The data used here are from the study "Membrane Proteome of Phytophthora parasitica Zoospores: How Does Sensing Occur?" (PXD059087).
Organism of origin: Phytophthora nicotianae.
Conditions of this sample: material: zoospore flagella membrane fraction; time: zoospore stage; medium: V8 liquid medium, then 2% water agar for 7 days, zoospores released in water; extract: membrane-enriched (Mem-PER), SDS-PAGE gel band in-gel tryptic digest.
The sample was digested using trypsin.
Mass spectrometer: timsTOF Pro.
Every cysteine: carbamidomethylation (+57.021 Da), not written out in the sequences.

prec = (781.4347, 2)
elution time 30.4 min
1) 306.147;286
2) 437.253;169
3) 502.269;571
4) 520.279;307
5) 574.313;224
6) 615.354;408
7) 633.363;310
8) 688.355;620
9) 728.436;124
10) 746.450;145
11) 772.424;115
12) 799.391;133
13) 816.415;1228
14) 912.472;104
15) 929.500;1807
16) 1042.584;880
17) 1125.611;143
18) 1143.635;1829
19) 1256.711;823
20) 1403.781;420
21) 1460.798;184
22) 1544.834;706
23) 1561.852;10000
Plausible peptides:
  TGFITILQNHYVR | 99%
Mods: none
Formula: C72H112N20O19
Precursor mass error: +8.7 ppm
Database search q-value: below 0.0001
Precursor neutral mass: 1560.855 Da
Assigned peaks: 437.253 (y3), 574.313 (y4), 688.355 (y5), 816.415 (y6), 929.500 (y7), 1042.584 (y8), 1143.635 (y9), 1256.711 (y10), 1403.781 (y11), 1460.798 (y12), 306.147 (b3), 520.279 (b5), 633.363 (b6), 746.450 (b7), 1125.611 (b10), 799.391 (y6-NH3), 912.472 (y7-NH3), 502.269 (b5-H2O), 615.354 (b6-H2O), 728.436 (b7-H2O), 772.424 (prec-H2O^2+), 1561.852 (prec)